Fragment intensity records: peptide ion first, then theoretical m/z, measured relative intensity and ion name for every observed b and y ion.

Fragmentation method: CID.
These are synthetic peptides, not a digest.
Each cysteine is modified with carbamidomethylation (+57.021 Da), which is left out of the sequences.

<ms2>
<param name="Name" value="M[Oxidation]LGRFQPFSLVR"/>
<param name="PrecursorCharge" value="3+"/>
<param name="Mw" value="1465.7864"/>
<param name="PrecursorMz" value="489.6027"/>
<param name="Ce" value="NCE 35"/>
<peak_mz>175.1190 194.1394 237.6283 237.6554 261.1267 274.1874 311.1625 311.1896 359.7159 375.1918 387.2714 423.7182 423.7452 474.2493 474.3035 497.2524 497.2794 540.7684 575.3300 597.3104 603.8408 621.3177 621.3719 646.8446 660.3828 718.4246 749.3763 846.4291 846.4832 993.4975 993.5516 1193.6135</peak_mz>
<y>12 1 16 16 72 31 12 12 530 583 58 105 105 358 358 79 79 32 21 9 999 129 129 5 89 610 248 5 5 8 8 1</y>
<assignment>"y(1)" "y(3)(2+)" "b(4)(2+)" "y(4)(2+)" "b(2)" "y(2)" "b(5)(2+)" "y(5)(2+)" "y(6)(2+)" "b(6)(2+)" "y(3)" "b(7)(2+)" "y(7)(2+)" "b(4)" "y(4)" "b(8)(2+)" "y(8)(2+)" "b(9)(2+)" "y(9)(2+)" "b(10)(2+)" "y(10)(2+)" "b(5)" "y(5)" "b(11)(2+)" "y(11)(2+)" "y(6)" "b(6)" "b(7)" "y(7)" "b(8)" "y(8)" "b(10)"</assignment>
</ms2>

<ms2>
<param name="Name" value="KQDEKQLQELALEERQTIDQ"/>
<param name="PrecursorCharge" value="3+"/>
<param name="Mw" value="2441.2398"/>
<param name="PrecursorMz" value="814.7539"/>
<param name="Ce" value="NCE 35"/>
<peak_mz>251.1188 257.1608 262.1034 315.1663 372.1878 375.1874 379.1956 435.7376 445.2223 476.2351 499.7669 501.2303 564.2882 566.2856 604.2937 620.8303 629.3253 656.3488 658.3463 712.8908 757.3839 760.3948 777.4121 786.8969 841.9334 843.4388 870.4680 889.4374 907.4681 919.9839 971.5156 984.0132 998.5266 1018.4800 1034.5371 1036.0370 1091.0791 1093.5504 1127.5691 1131.5641 1148.5927 1157.5797 1202.6012 1240.6532 1311.6903 1315.6852 1424.7744 1444.7278 1553.8170 1572.7864 1682.8595</peak_mz>
<y>1 2 29 2 21 20 2 3 4 12 8 21 29 9 19 83 18 174 12 150 34 162 182 54 100 27 15 56 6 127 14 202 7 75 359 141 999 60 12 48 384 61 35 10 6 8 2 2 1 1 1</y>
<assignment>"b(4)(2+)" "b(2)" "y(2)" "b(5)(2+)" "b(3)" "y(3)" "b(6)(2+)" "b(7)(2+)" "y(7)(2+)" "y(4)" "b(8)(2+)" "b(4)" "b(9)(2+)" "y(9)(2+)" "y(5)" "b(10)(2+)" "b(5)" "b(11)(2+)" "y(11)(2+)" "b(12)(2+)" "b(6)" "y(6)" "b(13)(2+)" "y(13)(2+)" "b(14)(2+)" "y(14)(2+)" "b(7)" "y(7)" "y(15)(2+)" "b(15)(2+)" "y(16)(2+)" "b(16)(2+)" "b(8)" "y(8)" "b(17)(2+)" "y(17)(2+)" "b(18)(2+)" "y(18)(2+)" "b(9)" "y(9)" "b(19)(2+)" "y(19)(2+)" "y(10)" "b(10)" "b(11)" "y(11)" "b(12)" "y(12)" "b(13)" "y(13)" "b(14)"</assignment>
</ms2>

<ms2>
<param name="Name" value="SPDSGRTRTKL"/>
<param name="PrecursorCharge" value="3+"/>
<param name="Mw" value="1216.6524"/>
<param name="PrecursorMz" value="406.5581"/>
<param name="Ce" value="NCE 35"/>
<peak_mz>132.1019 181.1259 185.0921 259.1765 260.1969 300.1190 300.6404 351.1643 361.2445 387.1510 387.7509 416.2616 429.2148 444.1725 459.7776 479.7387 517.2911 517.3456 543.7861 565.8174 701.3213</peak_mz>
<y>34 17 90 6 7 193 4 33 60 76 456 55 6 37 584 30 999 999 375 241 13</y>
<assignment>"y(1)" "y(3)(2+)" "b(2)" "y(4)(2+)" "y(2)" "b(3)" "b(6)(2+)" "b(7)(2+)" "y(3)" "b(4)" "y(6)(2+)" "y(7)(2+)" "b(8)(2+)" "b(5)" "y(8)(2+)" "b(9)(2+)" "y(9)(2+)" "y(4)" "b(10)(2+)" "y(10)(2+)" "b(7)"</assignment>
</ms2>

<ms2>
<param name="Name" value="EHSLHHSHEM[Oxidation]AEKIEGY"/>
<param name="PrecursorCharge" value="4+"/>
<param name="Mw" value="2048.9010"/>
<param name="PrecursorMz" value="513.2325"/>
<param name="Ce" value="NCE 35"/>
<peak_mz>182.0812 202.0994 234.1161 239.1026 267.1088 302.6455 305.1658 322.4827 354.1408 365.4969 368.1452 369.6871 371.1750 405.2056 414.5087 414.6910 437.1958 438.1878 467.2249 478.7233 481.2020 481.2293 482.8821 483.2205 523.9003 528.5684 543.2446 547.7418 561.5950 566.2631 595.2738 604.2838 604.6092 609.3243 611.7740 621.2595 623.6163 640.9601 655.2901 656.7780 721.2993 723.8195 738.3668 741.3427 785.3468 792.3490 809.4039 828.3748 841.8888 892.4070 906.4101 956.4393 1085.4819 1222.5409 1312.5487</peak_mz>
<y>192 2 2 249 41 29 6 6 9 24 33 21 40 40 59 59 48 92 50 191 423 423 797 797 18 129 208 45 33 137 999 117 117 191 241 11 298 59 194 86 97 204 108 37 9 39 264 18 19 6 3 28 2 1 1</y>
<assignment>"y(1)" "b(5)(3+)" "b(4)(2+)" "y(2)" "b(2)" "b(5)(2+)" "y(5)(2+)" "b(8)(3+)" "b(3)" "b(9)(3+)" "y(3)" "y(6)(2+)" "b(6)(2+)" "y(7)(2+)" "b(10)(3+)" "b(7)(2+)" "y(11)(3+)" "b(11)(3+)" "b(4)" "y(8)(2+)" "b(12)(3+)" "y(4)" "y(12)(3+)" "b(8)(2+)" "b(13)(3+)" "y(13)(3+)" "y(9)(2+)" "b(9)(2+)" "b(14)(3+)" "y(14)(3+)" "y(15)(3+)" "b(5)" "b(15)(3+)" "y(5)" "y(10)(2+)" "b(10)(2+)" "b(16)(3+)" "y(16)(3+)" "y(11)(2+)" "b(11)(2+)" "b(12)(2+)" "y(12)(2+)" "y(6)" "b(6)" "b(13)(2+)" "y(13)(2+)" "y(7)" "b(7)" "b(14)(2+)" "y(15)(2+)" "b(15)(2+)" "y(8)" "y(9)" "y(10)" "b(11)"</assignment>
</ms2>

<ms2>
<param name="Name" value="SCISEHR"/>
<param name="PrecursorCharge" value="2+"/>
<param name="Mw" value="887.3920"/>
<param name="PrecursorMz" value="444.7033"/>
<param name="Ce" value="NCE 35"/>
<peak_mz>175.1190 248.0699 264.6299 312.1779 321.1719 361.1540 401.1872 441.2205 448.1860 528.2525 577.2286 641.3365 714.2875 801.3672</peak_mz>
<y>194 462 6 327 46 132 228 2 7 999 34 809 184 5</y>
<assignment>"y(1)" "b(2)" "y(4)(2+)" "y(2)" "y(5)(2+)" "b(3)" "y(6)(2+)" "y(3)" "b(4)" "y(4)" "b(5)" "y(5)" "b(6)" "y(6)"</assignment>
</ms2>

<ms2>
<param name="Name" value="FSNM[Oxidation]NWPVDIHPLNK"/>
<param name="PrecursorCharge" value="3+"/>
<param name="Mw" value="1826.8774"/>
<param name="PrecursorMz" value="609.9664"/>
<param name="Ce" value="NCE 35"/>
<peak_mz>235.1077 236.1499 261.1557 304.6794 349.1506 361.2214 374.2398 418.7349 468.2691 471.2926 496.1860 516.7955 608.3515 610.2290 666.8566 679.3033 721.4355 727.8297 740.3743 784.3718 796.3083 797.3958 836.4625 840.9117 841.3932 893.3610 935.5309 992.4294 1032.5836 1107.4564 1218.6630 1220.5405 1332.7059 1357.5994 1567.7362</peak_mz>
<y>68 13 48 88 44 292 58 152 67 600 141 999 1 1 145 198 238 14 264 44 299 704 436 387 387 13 120 31 290 118 10 29 5 2 1</y>
<assignment>"b(2)" "y(4)(2+)" "y(2)" "y(5)(2+)" "b(3)" "y(6)(2+)" "y(3)" "y(7)(2+)" "y(8)(2+)" "y(4)" "b(4)" "y(9)(2+)" "y(5)" "b(5)" "y(11)(2+)" "b(11)(2+)" "y(6)" "b(12)(2+)" "y(12)(2+)" "b(13)(2+)" "b(6)" "y(13)(2+)" "y(7)" "y(14)(2+)" "b(14)(2+)" "b(7)" "y(8)" "b(8)" "y(9)" "b(9)" "y(10)" "b(10)" "y(11)" "b(11)" "b(13)"</assignment>
</ms2>

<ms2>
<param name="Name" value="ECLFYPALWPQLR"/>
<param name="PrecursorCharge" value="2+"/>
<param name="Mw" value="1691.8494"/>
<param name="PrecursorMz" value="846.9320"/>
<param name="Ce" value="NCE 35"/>
<peak_mz>288.2030 290.0805 403.1646 416.2616 442.2610 490.7874 513.3143 550.2330 572.3191 645.8533 699.3937 702.3953 713.2963 782.4106 810.3491 812.4777 881.3862 883.5148 980.5676 994.4703 1143.6310 1180.5496 1277.6023 1290.6993 1403.7834 1405.6609 1518.7450</peak_mz>
<y>3 13 34 4 1 11 391 43 22 1 286 11 219 9 13 48 17 23 999 138 238 227 3 80 30 3 10</y>
<assignment>"y(2)" "b(2)" "b(3)" "y(3)" "y(7)(2+)" "y(8)(2+)" "y(4)" "b(4)" "y(9)(2+)" "y(10)(2+)" "y(5)" "y(11)(2+)" "b(5)" "y(12)(2+)" "b(6)" "y(6)" "b(7)" "y(7)" "y(8)" "b(8)" "y(9)" "b(9)" "b(10)" "y(10)" "y(11)" "b(11)" "b(12)"</assignment>
</ms2>

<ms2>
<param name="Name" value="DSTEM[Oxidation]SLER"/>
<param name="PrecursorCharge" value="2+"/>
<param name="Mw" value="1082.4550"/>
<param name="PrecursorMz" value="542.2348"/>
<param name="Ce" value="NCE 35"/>
<peak_mz>175.1190 203.0663 304.1139 304.1616 326.1602 390.6815 417.2456 441.2053 484.7213 504.2776 580.1919 651.3130 667.2239 780.3080 780.3557 881.4033 909.3506 968.4354</peak_mz>
<y>158 82 352 352 6 33 124 999 147 458 135 648 52 533 533 274 176 1</y>
<assignment>"y(1)" "b(2)" "b(3)" "y(2)" "y(5)(2+)" "y(6)(2+)" "y(3)" "y(7)(2+)" "y(8)(2+)" "y(4)" "b(5)" "y(5)" "b(6)" "b(7)" "y(6)" "y(7)" "b(8)" "y(8)"</assignment>
</ms2>

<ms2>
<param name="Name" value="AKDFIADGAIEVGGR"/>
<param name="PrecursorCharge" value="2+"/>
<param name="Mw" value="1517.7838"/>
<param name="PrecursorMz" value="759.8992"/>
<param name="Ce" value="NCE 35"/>
<peak_mz>232.1404 289.1619 315.1663 351.2007 388.2303 437.2249 445.2243 462.2347 501.7664 517.2729 529.2855 566.2877 575.3188 630.3569 644.3326 646.3559 660.3331 701.3940 724.3806 818.4043 873.4424 889.4414 944.4796 1002.5255 1057.5636 1131.5681 1204.6321 1230.6365 1287.6580 1319.6591 1344.6794</peak_mz>
<y>5 85 82 3 203 1 18 68 2 214 5 2 252 200 3 152 3 96 82 28 438 118 999 120 324 141 195 120 22 310 13</y>
<assignment>"y(2)" "y(3)" "b(3)" "y(7)(2+)" "y(4)" "y(9)(2+)" "b(9)(2+)" "b(4)" "b(10)(2+)" "y(5)" "y(11)(2+)" "b(11)(2+)" "b(5)" "y(6)" "b(13)(2+)" "b(6)" "y(13)(2+)" "y(7)" "y(14)(2+)" "b(8)" "y(9)" "b(9)" "y(10)" "b(10)" "y(11)" "b(11)" "y(12)" "b(12)" "b(13)" "y(13)" "b(14)"</assignment>
</ms2>

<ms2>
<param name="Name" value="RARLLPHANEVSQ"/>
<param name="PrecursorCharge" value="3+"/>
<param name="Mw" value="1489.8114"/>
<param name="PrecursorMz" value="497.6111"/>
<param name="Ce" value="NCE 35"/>
<peak_mz>147.0764 192.6269 234.1084 249.1690 305.7110 333.1768 354.2374 384.2466 422.7668 441.2092 458.2854 462.2195 515.3069 576.2624 579.8282 610.4147 629.3624 632.3439 647.2995 667.8624 672.8784 707.4675 784.3584 881.4112 1029.6064 1107.5793</peak_mz>
<y>40 1 197 1 8 12 1 1 37 1 36 5 32 5 200 1 999 2 7 1 602 1 1 4 1 1</y>
<assignment>"y(1)" "b(3)(2+)" "y(2)" "b(4)(2+)" "b(5)(2+)" "y(3)" "b(6)(2+)" "b(3)" "b(7)(2+)" "y(8)(2+)" "b(8)(2+)" "y(4)" "b(9)(2+)" "y(5)" "b(10)(2+)" "b(5)" "b(11)(2+)" "y(11)(2+)" "y(6)" "y(12)(2+)" "b(12)(2+)" "b(6)" "y(7)" "y(8)" "b(9)" "y(10)"</assignment>
</ms2>

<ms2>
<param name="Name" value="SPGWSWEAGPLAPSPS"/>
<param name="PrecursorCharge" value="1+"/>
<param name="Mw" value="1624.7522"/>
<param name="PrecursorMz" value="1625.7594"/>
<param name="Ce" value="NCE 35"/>
<peak_mz>458.2245 515.2249 571.3086 668.3614 701.3042 725.3828 796.4199 830.3468 901.3839 925.4625 958.4053 1055.4581 1111.5419 1168.5422 1198.5739 1239.5793 1336.6321 1384.6532 1423.6641 1441.6747 1520.7168 1538.7274</peak_mz>
<y>1 2 2 66 9 202 82 20 59 28 51 95 42 169 52 999 88 13 246 132 91 11</y>
<assignment>"y(5)" "b(5)" "y(6)" "y(7)" "b(6)" "y(8)" "y(9)" "b(7)" "b(8)" "y(10)" "b(9)" "b(10)" "y(11)" "b(11)" "y(12)" "b(12)" "b(13)" "y(13)" "b(14)" "y(14)" "b(15)" "y(15)"</assignment>
</ms2>